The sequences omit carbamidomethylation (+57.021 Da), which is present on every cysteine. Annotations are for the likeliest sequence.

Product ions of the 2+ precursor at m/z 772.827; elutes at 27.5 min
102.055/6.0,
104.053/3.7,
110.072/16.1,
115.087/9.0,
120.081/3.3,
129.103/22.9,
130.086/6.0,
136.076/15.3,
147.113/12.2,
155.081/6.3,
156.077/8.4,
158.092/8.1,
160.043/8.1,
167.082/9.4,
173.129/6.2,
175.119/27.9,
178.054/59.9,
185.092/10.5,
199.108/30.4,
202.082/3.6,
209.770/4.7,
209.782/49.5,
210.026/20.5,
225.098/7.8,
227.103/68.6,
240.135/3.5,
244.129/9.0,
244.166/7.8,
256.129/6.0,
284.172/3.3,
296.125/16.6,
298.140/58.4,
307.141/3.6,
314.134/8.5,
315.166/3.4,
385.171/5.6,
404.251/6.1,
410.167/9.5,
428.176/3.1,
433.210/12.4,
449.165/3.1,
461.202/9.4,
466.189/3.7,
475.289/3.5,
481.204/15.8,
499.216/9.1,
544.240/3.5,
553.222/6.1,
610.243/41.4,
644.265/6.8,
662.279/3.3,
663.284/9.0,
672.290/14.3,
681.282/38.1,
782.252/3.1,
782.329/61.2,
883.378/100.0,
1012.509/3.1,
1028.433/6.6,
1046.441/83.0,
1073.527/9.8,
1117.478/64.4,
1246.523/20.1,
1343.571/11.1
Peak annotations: y1 175.119, y3 466.189, y4 553.222, y5 610.243, y6 681.282, y7 782.329, y8 883.378, y9 1046.441, y10 1117.478, y11 1246.523, y12 1343.571, y12^2 672.290, b3 202.082, b5 428.176, b6 499.216, b7 662.279, y1-NH3 158.092, y3-NH3 449.165, y9-H2O 1028.433, y12-H2O^2 663.284, b5-H2O 410.167, b6-H2O 481.204, b7-H2O 644.265, int. SP-H2O 167.082, int. SP 185.092, int. PE-CO 199.108, int. PE 227.103, int. SPE-H2O 296.125, int. PEA 298.140, int. SPE 314.134, int. SPEA 385.171, int. PEAY 461.202, Imm-E 102.055, Imm-M 104.053, Imm-Y 136.076
Best match: GGSPEAYTTAGSCMR [almost certain, 99%]
Calculated monoisotopic mass: 1543.6395 Da | Bond coverage: 11 of 14 | Stretches of unproven order: G1-S3, C13-M14

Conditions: Sample species: Macrostomum lignano. Conditions of this sample: strain: DV1; material: tail tissue; extract: deglycosylated. The enzyme used for digestion was trypsin. The fragmentation method was HCD, and the measurements were made on Q Exactive.